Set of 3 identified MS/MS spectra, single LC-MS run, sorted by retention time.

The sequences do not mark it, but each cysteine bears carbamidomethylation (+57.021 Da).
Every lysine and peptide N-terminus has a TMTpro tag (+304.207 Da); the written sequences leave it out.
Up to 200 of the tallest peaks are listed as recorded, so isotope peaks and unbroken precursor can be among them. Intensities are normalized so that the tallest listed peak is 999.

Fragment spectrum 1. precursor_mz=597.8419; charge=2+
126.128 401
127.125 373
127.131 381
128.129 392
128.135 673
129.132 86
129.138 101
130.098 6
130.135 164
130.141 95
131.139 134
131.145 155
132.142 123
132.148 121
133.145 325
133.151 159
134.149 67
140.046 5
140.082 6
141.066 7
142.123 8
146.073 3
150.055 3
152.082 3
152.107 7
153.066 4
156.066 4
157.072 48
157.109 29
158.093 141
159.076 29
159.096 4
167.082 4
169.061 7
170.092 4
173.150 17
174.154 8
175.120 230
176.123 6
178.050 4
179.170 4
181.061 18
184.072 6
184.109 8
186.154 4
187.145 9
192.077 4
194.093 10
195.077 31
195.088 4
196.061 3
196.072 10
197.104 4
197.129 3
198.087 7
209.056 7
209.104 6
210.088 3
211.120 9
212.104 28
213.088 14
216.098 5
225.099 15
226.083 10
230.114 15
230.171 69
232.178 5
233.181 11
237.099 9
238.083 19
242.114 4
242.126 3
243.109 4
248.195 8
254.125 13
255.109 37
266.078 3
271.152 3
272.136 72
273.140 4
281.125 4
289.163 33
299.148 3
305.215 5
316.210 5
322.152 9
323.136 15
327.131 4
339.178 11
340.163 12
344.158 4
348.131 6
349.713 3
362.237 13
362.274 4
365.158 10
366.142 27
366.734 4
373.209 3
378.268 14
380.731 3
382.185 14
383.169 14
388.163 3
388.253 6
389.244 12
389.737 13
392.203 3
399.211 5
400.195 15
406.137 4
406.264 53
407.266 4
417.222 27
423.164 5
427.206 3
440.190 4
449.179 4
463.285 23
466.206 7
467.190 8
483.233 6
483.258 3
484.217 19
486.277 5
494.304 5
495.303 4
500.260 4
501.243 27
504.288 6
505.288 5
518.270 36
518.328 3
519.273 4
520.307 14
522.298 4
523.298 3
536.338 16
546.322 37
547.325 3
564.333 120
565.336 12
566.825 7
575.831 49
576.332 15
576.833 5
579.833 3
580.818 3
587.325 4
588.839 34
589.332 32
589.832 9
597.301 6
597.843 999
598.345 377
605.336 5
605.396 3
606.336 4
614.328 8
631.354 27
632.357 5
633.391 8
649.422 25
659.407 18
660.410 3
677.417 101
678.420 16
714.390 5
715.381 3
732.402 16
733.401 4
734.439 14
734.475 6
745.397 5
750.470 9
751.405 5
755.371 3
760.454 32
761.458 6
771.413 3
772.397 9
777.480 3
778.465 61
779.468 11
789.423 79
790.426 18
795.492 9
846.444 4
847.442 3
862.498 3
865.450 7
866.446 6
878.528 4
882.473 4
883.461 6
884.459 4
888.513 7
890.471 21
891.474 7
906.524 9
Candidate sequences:
1. TGTLTQNR [99%]
Elemental formula: C43[13C]7H88N14[15N]2O17
Calculated mass: 1193.6689 Da
Explained intensity: 86%
Ion assignments: 597.843 is precursor++, 128.135 is reporter ion, 126.128 is reporter ion, 128.129 is reporter ion, 127.131 is reporter ion, 598.345 is precursor++ iso1, 127.125 is reporter ion, 133.145 is reporter ion, 175.120 is y1, 130.135 is reporter ion, 133.151 is reporter ion, 131.145 is reporter ion, 158.093 is y1-NH3, 131.139 is reporter ion, 132.142 is reporter ion, 132.148 is reporter ion, 564.333 is b3, 129.138 is reporter ion, 677.417 is b4, 130.141 is reporter ion, 129.132 is reporter ion, 789.423 is y7, 272.136 is y2-NH3, 134.149 is reporter ion, 778.465 is b5, 406.264 is b1, 546.322 is b3-H2O, 518.270 is y4, 588.839 is precursor-H2O++, 289.163 is y2, 760.454 is b5-H2O, 589.332 is precursor-NH3++, 159.076 is internal GT, 157.109 is y1-H2O, 212.104 is internal TQ-H2O, 417.222 is y3, 631.354 is y5, 501.243 is y4-NH3, 649.422 is a4, 463.285 is b2, 790.426 is y7 iso1, 659.407 is b4-H2O, 536.338 is a3, 732.402 is y6, 678.420 is b4 iso1, 400.195 is y3-NH3, 230.114 is internal TQ, 378.268 is a1, 565.336 is b3 iso1, 779.468 is b5 iso1, 772.397 is y7-NH3, 589.832 is precursor-NH3++ iso1, 750.470 is a5, 906.524 is b6, 614.328 is y5-NH3, 141.066 is internal GT-H2O, 888.513 is b6-H2O, 761.458 is b5-H2O iso1, 176.123 is y1 iso1, 399.211 is y3-H2O, 714.390 is y6-H2O, 305.215 is whole tag, 632.357 is y5 iso1, 733.401 is y6 iso1, 519.273 is y4 iso1, 344.158 is internal TQN, 878.528 is a6, 407.266 is b1 iso1, 159.096 is y1-NH3 iso1, 500.260 is y4-H2O, 273.140 is y2-NH3 iso1, 243.109 is internal QN, 715.381 is y6-NH3, 660.410 is b4-H2O iso1, 271.152 is y2-H2O, 373.209 is internal GTLT, 547.325 is b3-H2O iso1, 771.413 is y7-H2O

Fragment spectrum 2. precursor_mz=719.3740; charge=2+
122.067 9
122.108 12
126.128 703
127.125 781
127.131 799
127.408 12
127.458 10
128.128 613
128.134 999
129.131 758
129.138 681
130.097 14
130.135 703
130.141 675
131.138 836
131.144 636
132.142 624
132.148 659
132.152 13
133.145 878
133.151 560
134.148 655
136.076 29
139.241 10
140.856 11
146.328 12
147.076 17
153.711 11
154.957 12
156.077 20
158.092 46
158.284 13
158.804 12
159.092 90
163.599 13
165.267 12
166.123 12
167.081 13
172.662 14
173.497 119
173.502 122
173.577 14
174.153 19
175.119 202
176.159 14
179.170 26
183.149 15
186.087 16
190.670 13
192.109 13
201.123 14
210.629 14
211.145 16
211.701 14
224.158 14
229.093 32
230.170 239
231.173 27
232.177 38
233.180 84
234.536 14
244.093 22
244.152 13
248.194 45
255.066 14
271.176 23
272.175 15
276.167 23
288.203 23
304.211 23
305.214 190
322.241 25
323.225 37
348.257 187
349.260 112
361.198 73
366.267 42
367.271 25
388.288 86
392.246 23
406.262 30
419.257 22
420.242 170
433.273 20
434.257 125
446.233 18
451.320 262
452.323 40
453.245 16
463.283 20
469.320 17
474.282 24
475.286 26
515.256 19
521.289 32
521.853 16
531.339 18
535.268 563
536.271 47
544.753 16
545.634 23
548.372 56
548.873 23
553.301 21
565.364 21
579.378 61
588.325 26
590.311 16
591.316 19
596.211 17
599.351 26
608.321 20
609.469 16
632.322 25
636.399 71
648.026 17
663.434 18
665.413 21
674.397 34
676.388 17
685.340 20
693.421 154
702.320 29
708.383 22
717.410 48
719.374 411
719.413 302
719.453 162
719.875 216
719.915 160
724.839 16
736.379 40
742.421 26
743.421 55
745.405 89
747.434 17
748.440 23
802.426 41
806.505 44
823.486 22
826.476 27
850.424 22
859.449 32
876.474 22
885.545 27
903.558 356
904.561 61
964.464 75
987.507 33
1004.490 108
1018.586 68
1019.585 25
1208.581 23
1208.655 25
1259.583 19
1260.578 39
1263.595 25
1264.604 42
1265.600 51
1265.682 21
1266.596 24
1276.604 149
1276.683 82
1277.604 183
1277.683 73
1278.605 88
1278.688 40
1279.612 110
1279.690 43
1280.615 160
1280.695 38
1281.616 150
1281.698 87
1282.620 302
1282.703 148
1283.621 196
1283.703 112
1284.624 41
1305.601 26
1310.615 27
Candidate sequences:
1. ESSQNNWLR [90%]
Elemental formula: C55[13C]7H97N17[15N]2O20
Calculated mass: 1436.7333 Da
Explained intensity: 63%
Ion assignments: 128.134 is reporter ion, 133.145 is reporter ion, 131.138 is reporter ion, 127.131 is reporter ion, 127.125 is reporter ion, 129.131 is reporter ion, 126.128 is reporter ion, 130.135 is reporter ion, 129.138 is reporter ion, 130.141 is reporter ion, 132.148 is reporter ion, 134.148 is reporter ion, 131.144 is reporter ion, 132.142 is reporter ion, 128.128 is reporter ion, 133.151 is reporter ion, 719.374 is precursor++, 719.875 is precursor++ iso1, 175.119 is y1, 305.214 is whole tag, 434.257 is b1, 1004.490 is y8, 159.092 is immonium W, 964.464 is b6, 158.092 is y1-NH3, 736.379 is b4, 521.289 is b2, 406.262 is a1, 588.325 is y4, 474.282 is y3, 288.203 is y2, 271.176 is y2-NH3, 850.424 is b5, 708.383 is a4, 685.340 is y5-NH3, 608.321 is b3, 590.311 is b3-H2O, 132.152 is reporter ion

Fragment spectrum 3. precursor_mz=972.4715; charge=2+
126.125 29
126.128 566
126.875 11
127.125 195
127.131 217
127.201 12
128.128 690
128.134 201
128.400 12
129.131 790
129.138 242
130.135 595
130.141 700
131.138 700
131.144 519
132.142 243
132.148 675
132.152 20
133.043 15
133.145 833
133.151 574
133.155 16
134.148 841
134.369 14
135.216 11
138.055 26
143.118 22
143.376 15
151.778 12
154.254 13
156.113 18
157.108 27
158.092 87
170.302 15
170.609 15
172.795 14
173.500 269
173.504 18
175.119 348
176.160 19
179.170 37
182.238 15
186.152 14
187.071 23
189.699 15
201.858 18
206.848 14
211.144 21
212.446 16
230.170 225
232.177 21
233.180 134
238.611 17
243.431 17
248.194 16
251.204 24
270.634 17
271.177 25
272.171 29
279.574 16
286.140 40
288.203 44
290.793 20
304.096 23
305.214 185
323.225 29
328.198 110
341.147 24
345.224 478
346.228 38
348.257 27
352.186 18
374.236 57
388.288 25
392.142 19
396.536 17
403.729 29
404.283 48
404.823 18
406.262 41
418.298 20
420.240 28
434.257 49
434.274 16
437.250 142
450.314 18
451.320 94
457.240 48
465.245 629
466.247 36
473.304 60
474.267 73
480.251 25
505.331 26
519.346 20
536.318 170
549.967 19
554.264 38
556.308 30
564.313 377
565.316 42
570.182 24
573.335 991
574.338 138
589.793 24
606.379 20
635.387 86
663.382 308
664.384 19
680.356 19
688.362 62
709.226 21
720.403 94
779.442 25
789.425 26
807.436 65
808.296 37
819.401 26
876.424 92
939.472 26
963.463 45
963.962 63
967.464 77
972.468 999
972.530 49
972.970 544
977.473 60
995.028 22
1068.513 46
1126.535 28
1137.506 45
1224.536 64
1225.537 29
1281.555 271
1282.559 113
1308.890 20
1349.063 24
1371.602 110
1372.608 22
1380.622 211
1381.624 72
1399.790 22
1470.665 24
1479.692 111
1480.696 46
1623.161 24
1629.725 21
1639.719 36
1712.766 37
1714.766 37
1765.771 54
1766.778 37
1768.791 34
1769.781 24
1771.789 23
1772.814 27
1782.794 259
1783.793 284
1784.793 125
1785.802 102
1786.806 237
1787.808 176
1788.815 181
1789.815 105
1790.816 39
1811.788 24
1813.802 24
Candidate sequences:
1. CVVGSCTGMDVEGLR [99%]
Elemental formula: C72[13C]7H135N21[15N]2O27S3
Calculated mass: 1942.9235 Da
Explained intensity: 80%
Ion assignments: 972.468 is precursor++, 573.335 is y5, 134.148 is reporter ion, 133.145 is reporter ion, 129.131 is reporter ion, 130.141 is reporter ion, 131.138 is reporter ion, 128.128 is reporter ion, 132.148 is reporter ion, 465.245 is b1, 130.135 is reporter ion, 133.151 is reporter ion, 126.128 is reporter ion, 972.970 is precursor++ iso1, 131.144 is reporter ion, 345.224 is y3, 564.313 is b2, 175.119 is y1, 663.382 is b3, 1281.555 is y12, 132.142 is reporter ion, 129.138 is reporter ion, 127.131 is reporter ion, 1380.622 is y13, 128.134 is reporter ion, 127.125 is reporter ion, 305.214 is whole tag, 536.318 is a2, 437.250 is a1, 574.338 is y5 iso1, 1282.559 is y12 iso1, 1479.692 is y14, 328.198 is y3-NH3, 1371.602 is b10, 720.403 is b4, 876.424 is y8, 158.092 is y1-NH3, 635.387 is a3, 967.464 is b6, 474.267 is y4, 1381.624 is y13 iso1, 807.436 is b5, 1224.536 is y11, 963.962 is precursor-NH3++, 688.362 is y6, 977.473 is y9, 457.240 is y4-NH3, 1480.696 is y14 iso1, 1068.513 is b7, 1137.506 is y10, 963.463 is precursor-H2O++, 288.203 is y2, 565.316 is b2 iso1, 286.140 is internal VEG, 346.228 is y3 iso1, 466.247 is b1 iso1, 556.308 is y5-NH3, 126.125 is reporter ion, 1225.537 is y11 iso1, 157.108 is y1-H2O, 939.472 is a6, 819.401 is y7, 789.425 is b5-H2O, 779.442 is a5, 271.177 is y2-NH3, 1470.665 is b11, 304.096 is internal GMD, 187.071 is internal EG, 1372.608 is b10 iso1, 132.152 is reporter ion, 664.384 is b3 iso1, 133.155 is reporter ion, 133.043 is immonium C(cam)

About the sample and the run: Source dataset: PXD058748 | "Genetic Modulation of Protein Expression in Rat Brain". Biological source: Rattus norvegicus. Experimental condition: material: whole brain. Protein cleavage by trypsin. MS instrument: Orbitrap Fusion | fragmentation: HCD.